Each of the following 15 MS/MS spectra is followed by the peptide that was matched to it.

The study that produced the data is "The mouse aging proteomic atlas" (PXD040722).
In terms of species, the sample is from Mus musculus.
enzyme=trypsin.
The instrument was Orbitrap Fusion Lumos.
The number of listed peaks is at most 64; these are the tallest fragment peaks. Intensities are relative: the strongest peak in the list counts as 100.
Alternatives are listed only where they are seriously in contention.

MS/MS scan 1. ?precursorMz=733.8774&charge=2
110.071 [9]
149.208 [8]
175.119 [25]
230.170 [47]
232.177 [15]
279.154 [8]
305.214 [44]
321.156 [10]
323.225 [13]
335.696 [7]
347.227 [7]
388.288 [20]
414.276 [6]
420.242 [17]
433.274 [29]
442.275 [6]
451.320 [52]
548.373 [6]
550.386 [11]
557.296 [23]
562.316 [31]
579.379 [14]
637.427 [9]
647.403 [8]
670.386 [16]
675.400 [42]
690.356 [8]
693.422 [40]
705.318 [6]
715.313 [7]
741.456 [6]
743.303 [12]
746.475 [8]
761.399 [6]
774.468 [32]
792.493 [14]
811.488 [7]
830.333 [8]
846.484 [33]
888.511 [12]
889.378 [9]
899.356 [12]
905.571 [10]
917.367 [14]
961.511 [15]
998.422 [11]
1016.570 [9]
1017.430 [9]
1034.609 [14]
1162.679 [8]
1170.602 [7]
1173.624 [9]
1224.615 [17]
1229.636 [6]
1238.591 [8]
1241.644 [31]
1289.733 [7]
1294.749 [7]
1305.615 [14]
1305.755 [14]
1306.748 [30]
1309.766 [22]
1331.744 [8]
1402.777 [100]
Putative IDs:
1. [+304.2071]-DC[+45.9877]SSSSVK[+304.2071], 90%
Precursor neutral mass: 1465.740 Da
Ions assigned: 451.320 -> y1; 305.214 -> intact tag; 420.242 -> b1; 917.367 -> b6; 899.356 -> b6-H2O; 743.303 -> b4; 998.422 -> b7-H2O; 550.386 -> y2; 637.427 -> y3; 830.333 -> b5; 715.313 -> a4; 811.488 -> y5

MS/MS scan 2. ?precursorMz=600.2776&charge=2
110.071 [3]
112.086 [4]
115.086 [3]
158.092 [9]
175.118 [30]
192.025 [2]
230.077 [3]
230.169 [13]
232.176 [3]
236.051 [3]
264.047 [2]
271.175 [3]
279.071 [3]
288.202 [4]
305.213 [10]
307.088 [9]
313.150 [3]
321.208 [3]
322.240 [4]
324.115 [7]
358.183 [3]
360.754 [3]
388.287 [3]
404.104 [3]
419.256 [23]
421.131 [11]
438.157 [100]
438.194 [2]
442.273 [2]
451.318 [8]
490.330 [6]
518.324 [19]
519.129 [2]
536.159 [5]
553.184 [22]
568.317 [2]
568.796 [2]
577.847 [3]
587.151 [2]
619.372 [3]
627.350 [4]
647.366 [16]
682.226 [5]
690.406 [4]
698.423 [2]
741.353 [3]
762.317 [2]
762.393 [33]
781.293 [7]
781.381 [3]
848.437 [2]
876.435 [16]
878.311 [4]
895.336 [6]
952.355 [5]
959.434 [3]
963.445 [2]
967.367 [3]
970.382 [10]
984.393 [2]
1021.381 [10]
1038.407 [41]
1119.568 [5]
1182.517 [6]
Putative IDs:
1. [+304.2071]-NVEDNC[+45.9877]R, 90%
Precursor neutral mass: 1198.541 Da
Ions assigned: 438.157 -> y3; 762.393 -> b4; 175.118 -> y1; 419.256 -> b1; 553.184 -> y4; 518.324 -> b2; 647.366 -> b3; 876.435 -> b5; 421.131 -> y3-NH3; 305.213 -> intact tag; 307.088 -> y2-NH3; 158.092 -> y1-NH3; 324.115 -> y2; 781.293 -> y6; 490.330 -> a2; 682.226 -> y5; 536.159 -> y4-NH3; 112.086 -> imm. R-NH3; 619.372 -> a3; 230.077 -> int DN; 236.051 -> int NC[+45.9877]-CO; 848.437 -> a5; 264.047 -> int NC[+45.9877]

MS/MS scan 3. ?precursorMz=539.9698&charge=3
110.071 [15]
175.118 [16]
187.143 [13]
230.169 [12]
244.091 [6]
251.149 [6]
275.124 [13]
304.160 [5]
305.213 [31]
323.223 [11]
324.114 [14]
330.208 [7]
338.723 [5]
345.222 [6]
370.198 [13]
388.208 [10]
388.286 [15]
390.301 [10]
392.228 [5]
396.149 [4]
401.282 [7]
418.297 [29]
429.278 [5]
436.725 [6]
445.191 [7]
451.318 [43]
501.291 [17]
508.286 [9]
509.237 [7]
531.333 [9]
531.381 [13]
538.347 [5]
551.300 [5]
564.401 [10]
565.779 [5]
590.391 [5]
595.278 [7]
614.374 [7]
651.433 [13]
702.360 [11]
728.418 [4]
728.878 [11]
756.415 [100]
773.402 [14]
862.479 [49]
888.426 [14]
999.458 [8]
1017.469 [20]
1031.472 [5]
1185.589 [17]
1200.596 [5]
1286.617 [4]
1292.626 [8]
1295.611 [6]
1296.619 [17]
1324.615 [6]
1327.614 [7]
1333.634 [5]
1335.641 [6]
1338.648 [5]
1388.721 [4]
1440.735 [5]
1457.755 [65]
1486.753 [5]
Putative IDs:
1. [+304.2071]-IISEDC[+45.9877]RK[+304.2071], 90%
Precursor neutral mass: 1616.888 Da
Ions assigned: 756.415 -> y3; 862.479 -> b5; 451.318 -> y1; 305.213 -> intact tag; 418.297 -> b1; 531.381 -> b2; 370.198 -> y3-NH3++; 390.301 -> a1; 445.191 -> int ISED; 590.391 -> y2-NH3; 1200.596 -> y7

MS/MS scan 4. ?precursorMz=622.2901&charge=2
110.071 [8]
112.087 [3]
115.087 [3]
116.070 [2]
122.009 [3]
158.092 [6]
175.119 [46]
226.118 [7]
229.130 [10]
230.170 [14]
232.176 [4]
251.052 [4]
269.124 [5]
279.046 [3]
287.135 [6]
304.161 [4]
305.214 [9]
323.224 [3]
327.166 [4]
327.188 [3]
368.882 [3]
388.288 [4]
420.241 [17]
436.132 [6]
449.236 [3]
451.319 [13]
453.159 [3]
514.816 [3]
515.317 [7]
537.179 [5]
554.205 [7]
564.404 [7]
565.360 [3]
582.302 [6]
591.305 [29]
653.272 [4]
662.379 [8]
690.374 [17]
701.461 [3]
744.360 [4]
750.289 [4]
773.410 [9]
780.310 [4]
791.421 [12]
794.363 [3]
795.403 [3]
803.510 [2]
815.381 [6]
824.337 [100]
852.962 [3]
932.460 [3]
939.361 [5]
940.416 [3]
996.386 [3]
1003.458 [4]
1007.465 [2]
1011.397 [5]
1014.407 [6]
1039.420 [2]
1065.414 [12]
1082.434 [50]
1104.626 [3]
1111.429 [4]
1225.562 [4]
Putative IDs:
1. [+304.2071]-DGNVTC[+45.9877]ER, 90%
Precursor neutral mass: 1242.566 Da
Ions assigned: 824.337 -> y7; 175.119 -> y1; 591.305 -> b3; 690.374 -> b4; 420.241 -> b1; 791.421 -> b5; 305.214 -> intact tag; 773.410 -> b5-H2O; 662.379 -> a4; 554.205 -> y4; 436.132 -> y3-NH3; 287.135 -> y2-NH3; 158.092 -> y1-NH3; 537.179 -> y4-NH3; 304.161 -> y2; 251.052 -> int TC[+45.9877]; 653.272 -> y5; 750.289 -> y6-NH3; 279.046 -> int C[+45.9877]E; 453.159 -> y3; 940.416 -> b6; 112.087 -> imm. R-NH3

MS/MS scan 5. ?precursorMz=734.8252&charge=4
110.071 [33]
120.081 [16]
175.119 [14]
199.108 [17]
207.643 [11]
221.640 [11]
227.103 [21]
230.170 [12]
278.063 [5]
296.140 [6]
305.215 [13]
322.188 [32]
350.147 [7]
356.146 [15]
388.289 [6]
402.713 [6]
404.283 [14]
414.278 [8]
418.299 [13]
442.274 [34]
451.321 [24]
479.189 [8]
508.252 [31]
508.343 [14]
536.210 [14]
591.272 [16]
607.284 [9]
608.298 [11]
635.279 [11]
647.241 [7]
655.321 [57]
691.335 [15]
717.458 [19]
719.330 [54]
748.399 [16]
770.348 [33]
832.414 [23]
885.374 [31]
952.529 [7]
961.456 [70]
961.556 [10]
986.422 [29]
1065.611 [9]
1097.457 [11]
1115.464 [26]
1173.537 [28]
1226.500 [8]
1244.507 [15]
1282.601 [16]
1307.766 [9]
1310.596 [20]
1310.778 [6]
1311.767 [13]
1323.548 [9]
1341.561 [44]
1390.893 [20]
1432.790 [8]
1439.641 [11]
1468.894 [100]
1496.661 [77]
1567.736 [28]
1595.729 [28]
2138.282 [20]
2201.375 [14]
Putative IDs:
1. [+304.2071]-HC[+45.9877]QLEPDHEGVPEETDDFGEFR, 90%
Precursor neutral mass: 2935.272 Da
Ions assigned: 1496.661 -> b10; 961.456 -> b5; 655.321 -> y5; 719.330 -> b3; 1341.561 -> y11; 442.274 -> b1; 770.348 -> y6; 110.071 -> imm. H; 322.188 -> y2; 508.252 -> y4; 885.374 -> y7; 986.422 -> y8; 1567.736 -> a11; 1173.537 -> b7; 1595.729 -> b11; 1115.464 -> y9; 832.414 -> b4; 227.103 -> int EP; 1310.596 -> b8; 199.108 -> int EP-CO; 1282.601 -> a8; 591.272 -> b2; 120.081 -> imm. F; 356.146 -> int PEE; 691.335 -> a3; 1244.507 -> y10; 536.210 -> int PDHEG; 175.119 -> y1; 305.215 -> intact tag; 1439.641 -> b9; 635.279 -> int PDHEGV; 1097.457 -> y9-H2O; 221.640 -> b1++; 1323.548 -> y11-H2O; 1226.500 -> y10-H2O; 479.189 -> int EPDH; 414.278 -> a1; 350.147 -> int PDH; 296.140 -> b2++; 278.063 -> int C[+45.9877]Q

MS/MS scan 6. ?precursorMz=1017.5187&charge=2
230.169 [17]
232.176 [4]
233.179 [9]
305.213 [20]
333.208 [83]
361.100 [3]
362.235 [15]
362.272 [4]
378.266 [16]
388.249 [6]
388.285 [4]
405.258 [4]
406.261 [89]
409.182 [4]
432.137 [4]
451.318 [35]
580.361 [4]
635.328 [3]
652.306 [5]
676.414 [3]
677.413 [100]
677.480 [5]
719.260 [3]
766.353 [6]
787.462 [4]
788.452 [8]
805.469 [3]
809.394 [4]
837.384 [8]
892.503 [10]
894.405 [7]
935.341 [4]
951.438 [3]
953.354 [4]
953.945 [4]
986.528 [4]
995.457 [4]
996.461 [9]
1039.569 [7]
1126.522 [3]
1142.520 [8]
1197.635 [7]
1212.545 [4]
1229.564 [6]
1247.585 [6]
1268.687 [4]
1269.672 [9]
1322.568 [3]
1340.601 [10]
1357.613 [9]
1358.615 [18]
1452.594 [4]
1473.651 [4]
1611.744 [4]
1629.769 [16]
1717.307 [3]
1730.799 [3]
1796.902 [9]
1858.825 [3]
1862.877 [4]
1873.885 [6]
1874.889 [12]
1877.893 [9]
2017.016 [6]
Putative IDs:
1. [+304.2071]-TPC[+45.9877]NAGTFSQPEK[+304.2071], 90%
Precursor neutral mass: 2033.023 Da
Ions assigned: 677.413 -> y3; 406.261 -> b1; 451.318 -> y1; 305.213 -> intact tag; 378.266 -> a1; 892.503 -> y5; 1340.601 -> b10-NH3; 1357.613 -> b10; 788.452 -> y4-NH3; 837.384 -> b5; 1142.520 -> b8; 1197.635 -> y8; 894.405 -> b6; 1039.569 -> y6; 1229.564 -> b9; 766.353 -> b4; 652.306 -> b3; 1611.744 -> y12-NH3; 995.457 -> b7; 809.394 -> a5; 432.137 -> int PC[+45.9877]NA; 1268.687 -> y9; 787.462 -> y4-H2O; 580.361 -> y2; 805.469 -> y4; 361.100 -> int PC[+45.9877]N

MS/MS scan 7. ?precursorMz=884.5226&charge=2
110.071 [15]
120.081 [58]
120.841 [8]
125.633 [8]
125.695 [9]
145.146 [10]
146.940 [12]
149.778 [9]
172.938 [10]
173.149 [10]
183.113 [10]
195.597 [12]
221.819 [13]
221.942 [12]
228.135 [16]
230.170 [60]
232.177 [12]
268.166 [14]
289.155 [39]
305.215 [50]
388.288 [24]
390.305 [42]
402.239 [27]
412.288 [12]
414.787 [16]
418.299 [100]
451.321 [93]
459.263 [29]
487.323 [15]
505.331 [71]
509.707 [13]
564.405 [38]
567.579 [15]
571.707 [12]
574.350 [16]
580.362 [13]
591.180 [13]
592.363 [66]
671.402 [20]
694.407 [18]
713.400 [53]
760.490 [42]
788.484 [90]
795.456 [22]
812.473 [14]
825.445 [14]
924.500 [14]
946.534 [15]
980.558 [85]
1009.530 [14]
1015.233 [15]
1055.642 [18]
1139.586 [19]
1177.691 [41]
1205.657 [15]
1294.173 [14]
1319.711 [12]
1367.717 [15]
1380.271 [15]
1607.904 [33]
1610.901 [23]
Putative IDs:
1. [+304.2071]-LSSPVPAVC[+45.9877]LK[+304.2071], 90%
Precursor neutral mass: 1767.031 Da
Ions assigned: 418.299 -> b1; 451.321 -> y1; 788.484 -> b5; 980.558 -> y6; 505.331 -> b2; 592.363 -> b3; 713.400 -> y3; 305.215 -> intact tag; 390.305 -> a1; 760.490 -> a5; 564.405 -> y2; 671.402 -> b4-H2O; 1055.642 -> b8; 574.350 -> b3-H2O; 487.323 -> b2-H2O; 812.473 -> y4; 268.166 -> int VPA

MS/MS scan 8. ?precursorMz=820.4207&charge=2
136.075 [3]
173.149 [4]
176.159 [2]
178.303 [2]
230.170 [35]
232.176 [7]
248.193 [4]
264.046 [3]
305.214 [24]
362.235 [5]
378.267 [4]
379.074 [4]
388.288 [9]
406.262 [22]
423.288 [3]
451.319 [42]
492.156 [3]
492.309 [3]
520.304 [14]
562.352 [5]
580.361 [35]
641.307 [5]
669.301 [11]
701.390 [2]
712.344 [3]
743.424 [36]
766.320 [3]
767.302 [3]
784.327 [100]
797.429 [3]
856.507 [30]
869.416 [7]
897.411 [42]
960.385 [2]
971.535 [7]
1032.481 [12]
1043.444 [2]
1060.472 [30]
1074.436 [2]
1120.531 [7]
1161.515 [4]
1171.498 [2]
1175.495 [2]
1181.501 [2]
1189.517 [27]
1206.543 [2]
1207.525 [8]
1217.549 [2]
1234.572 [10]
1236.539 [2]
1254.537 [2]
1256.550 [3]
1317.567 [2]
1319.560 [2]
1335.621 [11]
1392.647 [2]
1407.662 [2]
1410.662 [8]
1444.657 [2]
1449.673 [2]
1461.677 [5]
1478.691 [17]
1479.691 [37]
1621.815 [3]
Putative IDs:
1. [+304.2071]-TNC[+45.9877]DLYEK[+304.2071], 90%
Precursor neutral mass: 1638.827 Da
Ions assigned: 784.327 -> b4; 451.319 -> y1; 897.411 -> b5; 743.424 -> y3; 580.361 -> y2; 856.507 -> y4; 1060.472 -> b6; 1189.517 -> b7; 305.214 -> intact tag; 406.262 -> b1; 520.304 -> b2; 1032.481 -> a6; 669.301 -> b3; 1234.572 -> y7; 1120.531 -> y6; 869.416 -> a5; 971.535 -> y5; 641.307 -> a3; 562.352 -> y2-H2O; 379.074 -> int NC[+45.9877]D; 378.267 -> a1; 1161.515 -> a7; 492.309 -> a2; 766.320 -> b4-H2O; 492.156 -> int NC[+45.9877]DL; 767.302 -> b4-NH3; 264.046 -> int NC[+45.9877]; 136.075 -> imm. Y; 1217.549 -> y7-NH3; 1043.444 -> b6-NH3; 1171.498 -> b7-H2O

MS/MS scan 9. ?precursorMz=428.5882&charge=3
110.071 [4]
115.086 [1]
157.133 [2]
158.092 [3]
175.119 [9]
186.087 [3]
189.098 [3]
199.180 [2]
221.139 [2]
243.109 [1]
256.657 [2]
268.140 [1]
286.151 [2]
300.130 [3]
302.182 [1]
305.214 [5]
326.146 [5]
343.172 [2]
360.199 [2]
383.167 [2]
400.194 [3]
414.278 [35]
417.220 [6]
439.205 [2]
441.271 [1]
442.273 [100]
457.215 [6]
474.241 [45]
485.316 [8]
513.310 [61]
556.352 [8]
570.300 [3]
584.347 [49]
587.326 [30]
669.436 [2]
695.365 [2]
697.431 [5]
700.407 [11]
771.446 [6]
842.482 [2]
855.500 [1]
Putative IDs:
1. [+304.2071]-HAALLGGGQR, 99%
Bond coverage: 8 of 9 | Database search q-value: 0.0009 | Precursor neutral mass: 1282.743 Da | Residues whose order the peaks leave open: G8-Q9
Ions assigned: 442.273 -> b1; 513.310 -> b2; 584.347 -> b3; 474.241 -> y5; 414.278 -> a1; 587.326 -> y6; 700.407 -> y7; 175.119 -> y1; 485.316 -> a2; 556.352 -> a3; 457.215 -> y5-NH3; 771.446 -> y8; 417.220 -> y4; 305.214 -> intact tag; 697.431 -> b4; 110.071 -> imm. H; 158.092 -> y1-NH3; 186.087 -> int GQ; 400.194 -> y4-NH3; 300.130 -> int GGGQ; 570.300 -> y6-NH3; 669.436 -> a4; 286.151 -> y2-NH3; 842.482 -> y9; 343.172 -> y3-NH3; 360.199 -> y3; 243.109 -> int GGQ

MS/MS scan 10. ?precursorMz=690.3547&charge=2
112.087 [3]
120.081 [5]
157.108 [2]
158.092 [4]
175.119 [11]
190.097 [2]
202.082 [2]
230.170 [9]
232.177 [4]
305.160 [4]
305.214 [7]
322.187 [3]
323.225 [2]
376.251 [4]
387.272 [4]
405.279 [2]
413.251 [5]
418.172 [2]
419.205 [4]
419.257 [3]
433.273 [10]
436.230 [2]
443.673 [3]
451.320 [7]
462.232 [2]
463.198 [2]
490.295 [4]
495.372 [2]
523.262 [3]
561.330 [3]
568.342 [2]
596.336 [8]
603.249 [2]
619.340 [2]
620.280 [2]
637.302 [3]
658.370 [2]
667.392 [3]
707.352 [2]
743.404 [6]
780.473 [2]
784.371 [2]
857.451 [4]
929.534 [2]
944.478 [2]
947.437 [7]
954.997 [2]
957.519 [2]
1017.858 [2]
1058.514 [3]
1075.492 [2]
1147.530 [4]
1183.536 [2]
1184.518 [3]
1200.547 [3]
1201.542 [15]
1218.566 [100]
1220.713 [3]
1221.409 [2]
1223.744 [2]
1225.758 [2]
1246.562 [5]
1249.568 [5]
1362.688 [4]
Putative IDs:
1. [+304.2071]-QYFNSNFR, 99%
Bond coverage: 7 of 7 | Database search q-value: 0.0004 | Precursor neutral mass: 1378.695 Da | Residues whose order the peaks leave open: none
Ions assigned: 175.119 -> y1; 433.273 -> b1; 596.336 -> b2; 305.214 -> intact tag; 947.437 -> y7; 743.404 -> b3; 120.081 -> imm. F; 419.205 -> y3-NH3; 857.451 -> b4; 305.160 -> y2-NH3; 158.092 -> y1-NH3; 523.262 -> y4; 1058.514 -> b6; 322.187 -> y2; 112.087 -> imm. R-NH3; 637.302 -> y5; 784.371 -> y6; 620.280 -> y5-NH3; 405.279 -> a1; 568.342 -> a2; 944.478 -> b5; 436.230 -> y3; 157.108 -> y1-H2O

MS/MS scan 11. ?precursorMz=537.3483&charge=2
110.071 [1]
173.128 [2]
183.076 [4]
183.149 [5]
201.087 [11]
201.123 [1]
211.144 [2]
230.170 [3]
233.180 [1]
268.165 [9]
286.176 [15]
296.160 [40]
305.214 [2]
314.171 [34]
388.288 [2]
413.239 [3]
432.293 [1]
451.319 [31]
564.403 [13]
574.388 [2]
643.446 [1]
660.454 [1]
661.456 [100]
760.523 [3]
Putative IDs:
1. [+42.0106]-ASLVPLK[+304.2071], 99%
Bond coverage: 5 of 6 | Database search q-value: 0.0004 | Precursor neutral mass: 1072.682 Da | Residues whose order the peaks leave open: A1-S2
Ions assigned: 661.456 -> y3; 296.160 -> b3-H2O; 314.171 -> b3; 451.319 -> y1; 286.176 -> a3; 564.403 -> y2; 201.087 -> b2; 183.149 -> int PL-CO; 183.076 -> b2-H2O; 760.523 -> y4; 413.239 -> b4; 305.214 -> intact tag; 173.128 -> int SL-CO; 211.144 -> int PL; 201.123 -> int SL; 643.446 -> y3-H2O

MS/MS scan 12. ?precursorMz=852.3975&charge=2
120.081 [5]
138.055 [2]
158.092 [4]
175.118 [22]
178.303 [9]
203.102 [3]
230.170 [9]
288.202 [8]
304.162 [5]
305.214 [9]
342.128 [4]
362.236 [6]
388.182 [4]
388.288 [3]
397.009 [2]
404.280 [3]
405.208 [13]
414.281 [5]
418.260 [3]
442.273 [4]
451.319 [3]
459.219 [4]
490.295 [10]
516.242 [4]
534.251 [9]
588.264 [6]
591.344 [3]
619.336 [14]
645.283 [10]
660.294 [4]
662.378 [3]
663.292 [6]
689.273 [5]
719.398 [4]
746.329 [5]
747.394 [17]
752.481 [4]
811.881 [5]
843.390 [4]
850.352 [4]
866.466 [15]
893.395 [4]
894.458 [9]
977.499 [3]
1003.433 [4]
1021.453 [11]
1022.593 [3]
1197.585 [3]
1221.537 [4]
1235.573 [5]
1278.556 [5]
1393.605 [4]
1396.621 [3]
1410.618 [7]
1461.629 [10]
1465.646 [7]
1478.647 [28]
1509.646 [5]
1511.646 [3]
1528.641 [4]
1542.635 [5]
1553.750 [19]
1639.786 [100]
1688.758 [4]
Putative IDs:
1. [+304.2071]-GGAEQFM[+15.9949]EETER, 99%
Bond coverage: 10 of 11 | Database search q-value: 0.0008 | Precursor neutral mass: 1702.780 Da | Residues whose order the peaks leave open: G2-A3
Ions assigned: 175.118 -> y1; 747.394 -> b5; 866.466 -> a6; 619.336 -> b4; 405.208 -> y3; 1021.453 -> y8-CH4SO; 645.283 -> y5-H2O; 490.295 -> b3; 894.458 -> b6; 305.214 -> intact tag; 534.251 -> y4; 663.292 -> y5; 362.236 -> b1; 746.329 -> y6-CH4SO; 1278.556 -> y11-CH4SO; 304.162 -> y2; 120.081 -> imm. F; 719.398 -> a5; 388.182 -> y3-NH3; 893.395 -> y7-CH4SO; 1221.537 -> y10-CH4SO; 843.390 -> parent-H2O++; 516.242 -> y4-H2O; 158.092 -> y1-NH3; 977.499 -> b7-CH4SO; 591.344 -> a4

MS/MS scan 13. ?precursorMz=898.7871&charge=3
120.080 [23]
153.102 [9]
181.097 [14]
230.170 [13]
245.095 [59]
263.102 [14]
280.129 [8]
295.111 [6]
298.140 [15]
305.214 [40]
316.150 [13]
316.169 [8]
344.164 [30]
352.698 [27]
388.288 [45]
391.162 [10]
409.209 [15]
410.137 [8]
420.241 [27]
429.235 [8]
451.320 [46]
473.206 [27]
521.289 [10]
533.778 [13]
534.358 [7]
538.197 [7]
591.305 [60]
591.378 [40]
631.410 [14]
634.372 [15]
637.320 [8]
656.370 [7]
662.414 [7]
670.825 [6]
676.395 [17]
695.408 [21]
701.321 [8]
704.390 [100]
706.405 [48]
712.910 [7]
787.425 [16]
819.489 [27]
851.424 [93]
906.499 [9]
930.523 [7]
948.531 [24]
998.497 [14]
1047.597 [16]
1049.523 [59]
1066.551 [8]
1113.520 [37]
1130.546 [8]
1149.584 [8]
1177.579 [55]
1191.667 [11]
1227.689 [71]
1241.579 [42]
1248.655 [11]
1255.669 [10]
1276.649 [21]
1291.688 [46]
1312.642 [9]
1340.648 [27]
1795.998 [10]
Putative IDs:
1. [+304.2071]-SADAC[+45.9877]LTTINIM[+15.9949]TSPNM[+15.9949]PK[+304.2071], 90%
Precursor neutral mass: 2693.339 Da
Ions assigned: 451.320 -> y1; 305.214 -> intact tag; 1113.520 -> b8; 1340.648 -> b10; 695.408 -> y3; 631.410 -> y3-CH4SO; 906.499 -> y5

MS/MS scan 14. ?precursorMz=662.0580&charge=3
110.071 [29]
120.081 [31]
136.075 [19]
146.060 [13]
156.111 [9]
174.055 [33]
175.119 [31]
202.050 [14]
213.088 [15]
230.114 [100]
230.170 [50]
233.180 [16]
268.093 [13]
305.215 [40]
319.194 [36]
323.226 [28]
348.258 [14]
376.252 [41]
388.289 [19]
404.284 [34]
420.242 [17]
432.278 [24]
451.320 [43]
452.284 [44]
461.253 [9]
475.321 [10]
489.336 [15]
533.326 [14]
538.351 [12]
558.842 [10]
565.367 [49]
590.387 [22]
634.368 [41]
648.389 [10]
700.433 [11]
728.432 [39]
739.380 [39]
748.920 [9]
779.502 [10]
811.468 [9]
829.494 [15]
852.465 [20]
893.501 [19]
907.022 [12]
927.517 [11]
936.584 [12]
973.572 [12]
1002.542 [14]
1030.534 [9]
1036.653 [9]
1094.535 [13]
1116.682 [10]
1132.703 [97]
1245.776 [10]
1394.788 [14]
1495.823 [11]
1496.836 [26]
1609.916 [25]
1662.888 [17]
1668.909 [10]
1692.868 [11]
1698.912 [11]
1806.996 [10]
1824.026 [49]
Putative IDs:
1. [+304.2071]-ALTC[+45.9877]IPVSELK[+304.2071]R, 90%
Precursor neutral mass: 1983.152 Da
Ions assigned: 1132.703 -> y7; 376.252 -> b1; 305.215 -> intact tag; 739.380 -> b4; 175.119 -> y1; 590.387 -> b3; 852.465 -> b5; 489.336 -> b2; 348.258 -> a1; 1394.788 -> y9; 936.584 -> y5; 1495.823 -> y10; 1245.776 -> y8

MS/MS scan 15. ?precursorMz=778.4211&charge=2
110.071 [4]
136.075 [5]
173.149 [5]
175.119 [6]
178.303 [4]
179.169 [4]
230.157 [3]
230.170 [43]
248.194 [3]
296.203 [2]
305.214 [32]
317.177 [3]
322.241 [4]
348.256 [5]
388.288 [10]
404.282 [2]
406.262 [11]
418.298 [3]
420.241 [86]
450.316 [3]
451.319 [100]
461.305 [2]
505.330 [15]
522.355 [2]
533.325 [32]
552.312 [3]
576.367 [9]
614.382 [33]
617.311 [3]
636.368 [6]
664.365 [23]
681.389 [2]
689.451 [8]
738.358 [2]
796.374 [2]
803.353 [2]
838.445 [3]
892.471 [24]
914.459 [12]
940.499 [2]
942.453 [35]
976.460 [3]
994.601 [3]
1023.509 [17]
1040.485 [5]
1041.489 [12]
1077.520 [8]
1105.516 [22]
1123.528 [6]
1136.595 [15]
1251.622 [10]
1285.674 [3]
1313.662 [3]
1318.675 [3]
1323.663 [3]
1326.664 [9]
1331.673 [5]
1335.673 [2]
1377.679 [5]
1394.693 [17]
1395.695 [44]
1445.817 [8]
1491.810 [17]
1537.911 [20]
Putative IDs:
1. [+304.2071]-DIMDYYK[+304.2071], 95%
Bond coverage: 5 of 6 | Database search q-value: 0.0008 | Precursor neutral mass: 1554.828 Da | Residues whose order the peaks leave open: D4-Y5
Ions assigned: 451.319 -> y1; 420.241 -> b1; 942.453 -> b5; 614.382 -> y2; 533.325 -> b2; 305.214 -> intact tag; 892.471 -> y4; 664.365 -> b3; 1105.516 -> b6; 1023.509 -> y5; 505.330 -> a2; 1136.595 -> y6; 914.459 -> a5; 1077.520 -> a6; 636.368 -> a3; 136.075 -> imm. Y